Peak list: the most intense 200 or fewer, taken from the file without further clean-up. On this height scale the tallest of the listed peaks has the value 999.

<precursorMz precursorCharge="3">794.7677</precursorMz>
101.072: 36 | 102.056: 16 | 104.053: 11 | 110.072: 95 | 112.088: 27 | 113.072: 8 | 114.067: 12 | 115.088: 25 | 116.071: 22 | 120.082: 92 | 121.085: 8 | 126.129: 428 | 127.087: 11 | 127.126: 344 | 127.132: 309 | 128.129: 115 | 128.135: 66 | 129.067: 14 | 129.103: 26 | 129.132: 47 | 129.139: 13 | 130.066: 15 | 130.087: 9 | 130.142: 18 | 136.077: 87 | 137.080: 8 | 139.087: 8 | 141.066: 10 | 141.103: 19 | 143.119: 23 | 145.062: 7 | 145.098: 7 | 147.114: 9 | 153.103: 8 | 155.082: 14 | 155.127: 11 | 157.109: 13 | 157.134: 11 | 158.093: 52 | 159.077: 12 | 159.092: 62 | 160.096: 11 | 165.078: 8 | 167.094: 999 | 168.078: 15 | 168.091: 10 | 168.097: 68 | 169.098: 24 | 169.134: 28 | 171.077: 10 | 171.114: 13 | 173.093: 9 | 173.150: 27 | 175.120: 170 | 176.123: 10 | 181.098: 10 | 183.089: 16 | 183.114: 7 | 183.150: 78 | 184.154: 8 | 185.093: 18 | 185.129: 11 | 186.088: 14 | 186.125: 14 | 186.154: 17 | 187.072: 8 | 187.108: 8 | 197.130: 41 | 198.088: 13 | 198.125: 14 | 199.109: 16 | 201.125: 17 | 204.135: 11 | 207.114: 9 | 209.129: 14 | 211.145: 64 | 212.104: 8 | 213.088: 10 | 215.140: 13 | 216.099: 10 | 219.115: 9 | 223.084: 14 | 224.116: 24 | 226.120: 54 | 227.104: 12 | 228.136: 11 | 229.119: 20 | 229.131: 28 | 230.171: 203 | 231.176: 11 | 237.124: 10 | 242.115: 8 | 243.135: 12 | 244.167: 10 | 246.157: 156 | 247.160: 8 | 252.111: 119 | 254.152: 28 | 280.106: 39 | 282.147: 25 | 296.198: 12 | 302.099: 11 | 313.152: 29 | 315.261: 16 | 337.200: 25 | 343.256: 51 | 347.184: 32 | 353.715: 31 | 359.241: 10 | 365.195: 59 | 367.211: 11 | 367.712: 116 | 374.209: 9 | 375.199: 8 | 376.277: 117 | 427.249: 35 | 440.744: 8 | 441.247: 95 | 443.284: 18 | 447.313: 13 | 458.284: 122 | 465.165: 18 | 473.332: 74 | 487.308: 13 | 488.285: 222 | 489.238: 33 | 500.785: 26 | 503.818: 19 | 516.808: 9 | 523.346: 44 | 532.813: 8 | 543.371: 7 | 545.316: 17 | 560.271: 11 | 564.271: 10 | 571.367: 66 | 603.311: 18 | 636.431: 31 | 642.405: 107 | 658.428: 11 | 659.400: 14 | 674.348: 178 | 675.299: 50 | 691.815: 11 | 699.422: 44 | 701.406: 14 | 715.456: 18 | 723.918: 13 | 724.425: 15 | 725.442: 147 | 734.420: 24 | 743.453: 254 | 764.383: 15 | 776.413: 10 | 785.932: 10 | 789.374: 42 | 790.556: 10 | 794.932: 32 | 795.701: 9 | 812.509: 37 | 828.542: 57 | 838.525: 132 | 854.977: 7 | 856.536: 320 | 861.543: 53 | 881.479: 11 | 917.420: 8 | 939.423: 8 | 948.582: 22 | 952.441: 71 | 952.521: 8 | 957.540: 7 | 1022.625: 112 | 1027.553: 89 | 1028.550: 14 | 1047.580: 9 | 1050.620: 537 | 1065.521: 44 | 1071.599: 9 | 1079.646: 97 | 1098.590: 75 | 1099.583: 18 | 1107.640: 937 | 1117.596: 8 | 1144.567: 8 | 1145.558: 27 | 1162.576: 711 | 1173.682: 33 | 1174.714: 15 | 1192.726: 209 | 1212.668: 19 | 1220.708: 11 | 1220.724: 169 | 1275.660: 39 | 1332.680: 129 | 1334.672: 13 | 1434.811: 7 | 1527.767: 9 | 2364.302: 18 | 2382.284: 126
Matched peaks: 175.120 (y1 +R), 246.157 (y2 +A), 375.199 (y3 +E), 488.285 (y4 +L), 603.311 (y5 +D), 674.348 (y6 +A), 789.374 (y7 +D), 952.441 (y8 +Y), 1065.521 (y9 +L), 1162.576 (y10 +P), 1275.660 (y11 +I), 1332.680 (y12 +G), 343.256 (b1 +[+229.1629]-L), 458.284 (b2 +D), 571.367 (b3 +I), 642.405 (b4 +A), 743.453 (b5 +T), 856.536 (b6 +L), 1050.620 (b7 +H[+57.0215]), 1107.640 (b8 +G), 1220.724 (b9 +I), 854.977 (b13++), 157.109 (y1-H2O), 158.093 (y1-NH3), 229.131 (y2-NH3), 1144.567 (y10-H2O), 1145.558 (y10-NH3), 725.442 (b5-H2O), 838.525 (b6-H2O), 516.808 (b7-H2O++), 545.316 (b8-H2O++), 315.261 (a1), 543.371 (a3), 715.456 (a5), 828.542 (a6), 1022.625 (a7), 1079.646 (a8), 1192.726 (a9), 2382.284 (precursor), 143.119 (internal-GI-CO), 145.098 (internal-AT-CO), 155.082 (internal-AT-H2O), 157.134 (internal-IA-CO), 159.077 (internal-DA-CO), 171.114 (internal-GI), 173.093 (internal-AT), 183.150 (internal-IP-CO), 185.129 (internal-IA), 187.072 (internal-DA), 197.130 (internal-TL-H2O), 201.125 (internal-DI-CO), 211.145 (internal-IP), 215.140 (internal-TL), 224.116 (internal-H[+57.0215]G-CO), 229.119 (internal-DI), 243.135 (internal-LE), 252.111 (internal-H[+57.0215]G), 302.099 (internal-DAD), 365.195 (internal-LH[+57.0215]G), 374.209 (internal-PLY), 465.165 (internal-YDAD), 489.238 (internal-PLYD), 560.271 (internal-PLYDA), 675.299 (internal-PLYDAD), 102.056 (immonium E), 110.072 (immonium H), 112.088 (immonium R-NH3), 136.077 (immonium Y), 230.171 (whole tag), 126.129 (reporter), 127.126 (reporter), 127.132 (reporter), 128.129 (reporter), 128.135 (reporter), 129.132 (reporter), 129.139 (reporter), 130.142 (reporter), 137.080 (immonium Y isotope), 176.123 (y1 isotope), 184.154 (internal-IP-CO isotope), 231.176 (whole tag isotope), 247.160 (y2 isotope)
Candidate: [+229.1629]-LDIATLH[+57.0215]GIPLYDADLEAR
Posterior probability: 90%
Lower-ranked matches: none found
Modifications: a TMT 6/10/11-plex tag on the N-terminus and carbamidomethylation on H7
Error: +0.8 ppm
Share of listed intensity explained: 69%
Bonds covered: 18 of 18
Source protein: NAD(P)H-dependent oxidoreductase (H16_A1676, Q0KB16)
Protein's organism: Cupriavidus necator
Precursor neutral mass: 2381.281 Da
Order taken from the database: none

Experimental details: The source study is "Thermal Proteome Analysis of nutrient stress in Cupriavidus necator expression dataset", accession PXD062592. This one is from Cupriavidus necator H16. Proteolytic enzyme: trypsin. The instrument was Q Exactive. Peaks come from MaxQuant's processed lists, in which most multiply charged fragments are given as 1+.